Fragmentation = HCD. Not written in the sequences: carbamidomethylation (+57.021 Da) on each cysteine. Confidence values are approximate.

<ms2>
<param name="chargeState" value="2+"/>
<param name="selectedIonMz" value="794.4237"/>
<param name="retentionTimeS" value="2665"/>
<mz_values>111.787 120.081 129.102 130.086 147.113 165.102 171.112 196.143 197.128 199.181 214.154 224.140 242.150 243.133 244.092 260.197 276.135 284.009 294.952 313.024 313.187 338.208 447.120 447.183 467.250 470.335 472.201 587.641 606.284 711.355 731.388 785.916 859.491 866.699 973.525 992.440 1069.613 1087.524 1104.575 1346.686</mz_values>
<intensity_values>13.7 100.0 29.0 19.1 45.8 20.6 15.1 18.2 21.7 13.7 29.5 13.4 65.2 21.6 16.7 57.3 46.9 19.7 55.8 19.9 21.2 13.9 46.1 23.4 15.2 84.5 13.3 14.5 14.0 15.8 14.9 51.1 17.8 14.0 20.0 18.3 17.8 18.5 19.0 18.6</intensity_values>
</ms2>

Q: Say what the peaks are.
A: 147.113: y1, 260.197: y2, 731.388: y6, 859.491: y7, 973.525: y8, 1104.575: y9, 1346.686: y11, 242.150: b2, 129.102: y1-H2O, 130.086: y1-NH3, 1087.524: y9-NH3, 224.140: b2-H2O, 338.208: b3-NH3, 467.250: b4-NH3, 711.355: b6-H2O, 606.284: b10-H2O²⁺, 214.154: a2, 785.916: parent-NH3²⁺, 243.133: LE internal, 244.092: EN internal, 472.201: ENEV internal

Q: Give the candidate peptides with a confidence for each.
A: QLLEMNKENEVLK
Chance of being right: 99%

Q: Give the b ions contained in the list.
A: b2.

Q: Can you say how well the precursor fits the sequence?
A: Theoretical m/z = 794.4242, thus error = -0.6 ppm.